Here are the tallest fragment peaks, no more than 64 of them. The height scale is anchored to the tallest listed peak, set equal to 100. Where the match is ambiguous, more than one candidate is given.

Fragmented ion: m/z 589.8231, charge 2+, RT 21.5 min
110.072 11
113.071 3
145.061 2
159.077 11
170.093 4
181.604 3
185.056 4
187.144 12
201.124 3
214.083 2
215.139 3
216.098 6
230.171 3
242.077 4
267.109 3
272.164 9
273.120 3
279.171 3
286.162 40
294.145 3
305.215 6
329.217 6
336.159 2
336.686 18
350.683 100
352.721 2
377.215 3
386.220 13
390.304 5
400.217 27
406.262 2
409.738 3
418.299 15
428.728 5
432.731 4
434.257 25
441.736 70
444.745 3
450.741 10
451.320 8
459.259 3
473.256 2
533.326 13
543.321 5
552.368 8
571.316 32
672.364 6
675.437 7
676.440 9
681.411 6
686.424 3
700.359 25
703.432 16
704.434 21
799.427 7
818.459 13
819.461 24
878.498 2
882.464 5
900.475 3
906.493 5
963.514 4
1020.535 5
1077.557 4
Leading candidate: [TMTpro]-EHEVTIF
Match confidence: high, 90%
PTMs: a TMTpro tag on the N-terminus | Theoretical neutral mass: 1177.6304 Da | Intensity explained: 35% | Bond coverage: 5 of 6 | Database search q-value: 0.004 | Source protein: ATP-citrate synthase (Acly, Q91V92) | Residues: 370-376 | Residues whose order the peaks leave open: I6-F7
Assigned peaks: 279.171 = y2, 434.257 = b1, 571.316 = b2, 700.359 = b3, 799.427 = b4, 400.217 = b4(2+), 900.475 = b5, 450.741 = b5(2+), 882.464 = b5-H2O, 441.736 = b5-H2O(2+), 406.262 = a1, 543.321 = a2, 672.364 = a3, 110.072 = imm. H, 305.215 = whole tag

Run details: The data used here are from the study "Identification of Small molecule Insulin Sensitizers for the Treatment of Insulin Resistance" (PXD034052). Species sampled: Mus musculus. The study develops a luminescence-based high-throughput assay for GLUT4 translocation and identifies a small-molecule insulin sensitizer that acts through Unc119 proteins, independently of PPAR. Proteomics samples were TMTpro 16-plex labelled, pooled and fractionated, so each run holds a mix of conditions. Conditions of this sample: multiplex: pooled TMTpro-16plex channels of mixed experimental conditions. Proteins were digested with trypsin. These are HCD spectra acquired on Orbitrap Eclipse.